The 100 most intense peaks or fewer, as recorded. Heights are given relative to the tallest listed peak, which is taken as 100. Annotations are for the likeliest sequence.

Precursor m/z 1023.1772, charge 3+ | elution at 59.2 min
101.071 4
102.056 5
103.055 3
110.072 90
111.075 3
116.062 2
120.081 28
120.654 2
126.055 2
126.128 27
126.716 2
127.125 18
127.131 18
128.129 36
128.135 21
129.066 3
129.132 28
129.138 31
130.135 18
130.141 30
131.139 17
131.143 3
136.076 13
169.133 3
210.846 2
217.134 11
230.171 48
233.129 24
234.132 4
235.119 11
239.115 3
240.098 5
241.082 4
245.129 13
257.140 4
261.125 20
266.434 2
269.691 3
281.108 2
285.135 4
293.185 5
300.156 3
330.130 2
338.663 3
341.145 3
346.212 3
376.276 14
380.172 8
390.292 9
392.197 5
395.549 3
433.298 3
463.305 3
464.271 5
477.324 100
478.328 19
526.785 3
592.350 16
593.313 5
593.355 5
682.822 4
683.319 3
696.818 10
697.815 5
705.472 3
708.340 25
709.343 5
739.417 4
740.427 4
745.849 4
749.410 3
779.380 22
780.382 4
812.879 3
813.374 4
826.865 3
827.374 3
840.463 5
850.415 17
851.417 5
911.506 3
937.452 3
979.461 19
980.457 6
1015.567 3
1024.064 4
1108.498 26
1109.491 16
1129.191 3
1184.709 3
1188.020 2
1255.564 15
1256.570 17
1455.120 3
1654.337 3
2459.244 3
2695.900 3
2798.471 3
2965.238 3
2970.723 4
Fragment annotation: none made
Best match: no reliable match
Precursor neutral mass: 3066.510 Da

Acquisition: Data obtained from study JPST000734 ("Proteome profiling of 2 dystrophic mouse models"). Species sampled: Mus musculus. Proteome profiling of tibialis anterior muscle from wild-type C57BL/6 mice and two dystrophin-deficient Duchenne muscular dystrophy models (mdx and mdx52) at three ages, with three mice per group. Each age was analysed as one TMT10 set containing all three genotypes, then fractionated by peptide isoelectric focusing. Conditions of this sample: strain: C57BL/6 background; material: tibialis anterior muscle; health: mixed: healthy and Duchenne muscular dystrophy models; multiplexed genotypes: wild type, mdx, mdx52 (3 mice each); fraction: IEF fraction 43. Peptides were produced with trypsin as the protease. Instrument used: Q Exactive. Fragmentation used: HCD.